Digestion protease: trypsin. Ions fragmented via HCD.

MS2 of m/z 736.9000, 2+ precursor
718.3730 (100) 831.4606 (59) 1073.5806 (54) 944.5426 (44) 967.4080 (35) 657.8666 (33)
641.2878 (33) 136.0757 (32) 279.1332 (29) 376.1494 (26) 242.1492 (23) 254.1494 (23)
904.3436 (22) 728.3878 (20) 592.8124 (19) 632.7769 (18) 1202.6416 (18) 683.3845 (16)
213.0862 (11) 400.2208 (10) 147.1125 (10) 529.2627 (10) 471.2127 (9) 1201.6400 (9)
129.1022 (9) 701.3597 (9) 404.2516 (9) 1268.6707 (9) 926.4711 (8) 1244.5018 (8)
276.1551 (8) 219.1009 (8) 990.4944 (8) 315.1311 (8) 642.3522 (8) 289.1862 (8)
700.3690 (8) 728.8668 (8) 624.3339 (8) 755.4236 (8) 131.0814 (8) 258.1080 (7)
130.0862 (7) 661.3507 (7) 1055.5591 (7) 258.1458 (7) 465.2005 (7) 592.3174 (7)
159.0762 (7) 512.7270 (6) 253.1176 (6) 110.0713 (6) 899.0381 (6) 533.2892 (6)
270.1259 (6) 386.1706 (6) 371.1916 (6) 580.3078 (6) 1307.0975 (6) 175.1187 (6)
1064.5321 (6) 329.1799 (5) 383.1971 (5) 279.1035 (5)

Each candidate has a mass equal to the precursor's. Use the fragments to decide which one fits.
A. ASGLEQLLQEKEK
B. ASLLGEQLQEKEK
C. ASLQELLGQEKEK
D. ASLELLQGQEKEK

C, i.e. ASLQELLGQEKEK. How many b and y ions does each candidate match? 8 for A, 8 for B, 16 for C and 10 for D.

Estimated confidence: 99%
Annotated peaks: 147.11 (y1); 276.16 (y2); 404.25 (y3); 533.29 (y4); 661.35 (y5); 718.37 (y6); 831.46 (y7); 944.54 (y8); 1073.58 (y9); 1201.64 (y10); 657.87 (y11 2+); 159.08 (b2); 400.22 (b4); 529.26 (b5); 642.35 (b6); 755.42 (b7); 129.10 (y1-H2O); 130.09 (y1-NH3); 258.15 (y2-H2O); 700.37 (y6-H2O); 1055.56 (y9-H2O); 592.32 (y10-H2O 2+); 592.81 (y10-NH3 2+); 254.15 (b3-H2O); 383.20 (b4-NH3); 624.33 (b6-H2O); 131.08 (a2); 728.39 (prec-NH3 2+); 242.15 (internal-LQ); 258.11 (internal-QE); 315.13 (internal-GQE); 329.18 (internal-SLQ); 371.19 (internal-LQE)